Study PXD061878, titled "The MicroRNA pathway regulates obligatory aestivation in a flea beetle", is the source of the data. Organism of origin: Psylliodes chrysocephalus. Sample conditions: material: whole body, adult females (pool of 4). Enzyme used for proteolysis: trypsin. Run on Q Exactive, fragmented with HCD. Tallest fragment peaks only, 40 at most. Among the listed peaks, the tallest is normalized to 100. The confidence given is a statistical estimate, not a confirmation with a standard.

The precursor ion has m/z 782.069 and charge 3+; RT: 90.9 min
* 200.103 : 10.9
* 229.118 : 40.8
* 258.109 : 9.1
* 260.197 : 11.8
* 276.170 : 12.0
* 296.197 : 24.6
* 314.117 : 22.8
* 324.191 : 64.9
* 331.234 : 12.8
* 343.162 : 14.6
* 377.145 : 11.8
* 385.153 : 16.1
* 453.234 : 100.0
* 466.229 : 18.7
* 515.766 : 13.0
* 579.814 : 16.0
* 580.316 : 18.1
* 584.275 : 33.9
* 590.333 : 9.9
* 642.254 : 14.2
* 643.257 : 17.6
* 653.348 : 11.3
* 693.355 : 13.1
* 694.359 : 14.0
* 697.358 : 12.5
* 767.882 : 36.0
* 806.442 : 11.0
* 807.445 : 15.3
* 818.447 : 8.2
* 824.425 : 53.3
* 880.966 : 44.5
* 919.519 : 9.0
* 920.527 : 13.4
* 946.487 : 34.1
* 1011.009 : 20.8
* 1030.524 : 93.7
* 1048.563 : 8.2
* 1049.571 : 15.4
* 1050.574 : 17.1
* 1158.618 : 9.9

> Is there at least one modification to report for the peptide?
Yes. Mods: cyclisation to pyroglutamate on the N-terminus and carbamidomethylation on C16.

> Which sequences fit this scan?
(-17.03)-QLVEMLLNDFKPDEVC(+57.02)VALK, probability 99%

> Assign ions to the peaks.
260.197 is y2+, 331.234 is y3+, 590.333 is y5+, 818.447 is y7+, 1030.524 is y9+, 515.766 is y9++, 1158.618 is y10+, 579.814 is y10++, 653.348 is y11++, 767.882 is y13++, 824.425 is y14++, 880.966 is y15++, 946.487 is y16++, 1011.009 is y17++, 324.191 is b3+, 453.234 is b4+, 584.275 is b5+, 697.358 is b6+, 296.197 is a3+, 229.118 is internal-VE, 276.170 is internal-FK, 343.162 is internal-LND, 377.145 is internal-NDF, 580.316 is y10++ iso1

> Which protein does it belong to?
Pulmonary surfactant-associated protein B (PSYICH_LOCUS5570, A0A9P0CT77), residues 582 to 601.

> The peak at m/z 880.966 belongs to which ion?
The peak at m/z 880.966 comes from y15++, that is, the last 15 residues (LLNDFKPDEVCVALK), charge 2+.